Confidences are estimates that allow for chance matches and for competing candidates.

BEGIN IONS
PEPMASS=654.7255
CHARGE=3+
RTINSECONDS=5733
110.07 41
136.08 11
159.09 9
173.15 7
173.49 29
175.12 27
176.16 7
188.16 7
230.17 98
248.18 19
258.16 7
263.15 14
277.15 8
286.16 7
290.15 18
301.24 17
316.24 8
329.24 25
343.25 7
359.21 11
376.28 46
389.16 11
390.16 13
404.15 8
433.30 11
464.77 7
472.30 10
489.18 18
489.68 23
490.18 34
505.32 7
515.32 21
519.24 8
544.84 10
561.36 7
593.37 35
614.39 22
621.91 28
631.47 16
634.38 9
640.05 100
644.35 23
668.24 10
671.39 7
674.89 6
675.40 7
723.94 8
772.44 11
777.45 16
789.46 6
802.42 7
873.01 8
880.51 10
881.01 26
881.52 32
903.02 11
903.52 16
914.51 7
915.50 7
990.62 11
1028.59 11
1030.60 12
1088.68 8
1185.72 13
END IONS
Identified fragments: 376.28 is y1, 505.32 is y2, 1088.68 is y5, 544.84 is y5++, 1185.72 is y6, 593.37 is y6++, 674.89 is y7++, 329.24 is b1, 515.32 is b2, 614.39 is b3, 777.45 is b4, 301.24 is a1, 136.08 is imm Y, 159.09 is imm W, 230.17 is cleaved tag, 675.40 is y7++ isotope
Match: [+229.1629]-VWVYPPEK[+229.1629]EK[+229.1629] (confidence 99%)
Mass error: -2.4 ppm
Intensity explained: 32%
Backbone bonds with an ion: 7 of 9
Order not shown by the fragments: P6-K8

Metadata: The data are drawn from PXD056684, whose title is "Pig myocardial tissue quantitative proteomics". Organism of origin: Sus scrofa domesticus. The sample: strain: Large White; material: myocardial tissue. Protein cleavage by trypsin. The measurements used Orbitrap Fusion as the mass spectrometer and HCD for fragmentation.